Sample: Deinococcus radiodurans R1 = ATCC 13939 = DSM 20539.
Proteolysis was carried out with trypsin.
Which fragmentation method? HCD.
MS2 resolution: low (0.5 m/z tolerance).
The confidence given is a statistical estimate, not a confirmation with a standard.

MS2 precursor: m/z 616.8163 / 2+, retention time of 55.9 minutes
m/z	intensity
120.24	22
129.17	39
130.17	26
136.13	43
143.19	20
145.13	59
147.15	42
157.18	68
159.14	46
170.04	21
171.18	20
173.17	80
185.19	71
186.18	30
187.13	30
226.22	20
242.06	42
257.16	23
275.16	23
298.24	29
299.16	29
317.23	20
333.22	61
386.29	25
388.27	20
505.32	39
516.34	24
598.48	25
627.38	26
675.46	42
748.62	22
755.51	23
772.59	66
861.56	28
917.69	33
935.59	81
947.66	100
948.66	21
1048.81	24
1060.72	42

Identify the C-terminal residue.
Lysine, K.

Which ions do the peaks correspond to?
147.15 is y1 +K; 333.22 is y2 +W; 505.32 is y4 +GD; 675.46 is y6 +AV; 947.66 is y9 +GSQ; 1060.72 is y10 +L; 173.17 is b2 +TA; 129.17 is y1-H2O; 145.13 is a2; 159.14 is imm. W; 948.66 is y9 iso1

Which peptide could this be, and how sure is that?
TALGSQAVGDWK, probability 0.99

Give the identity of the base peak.
The ion observed at m/z 947.66 is y9. It represents the last 9 residues (GSQAVGDWK), charge 1+.

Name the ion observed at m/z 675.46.
The ion observed at m/z 675.46 is y6. It represents the last 6 residues (AVGDWK), charge 1+.

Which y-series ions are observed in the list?
y1, y2, y4, y6, y9 and y10.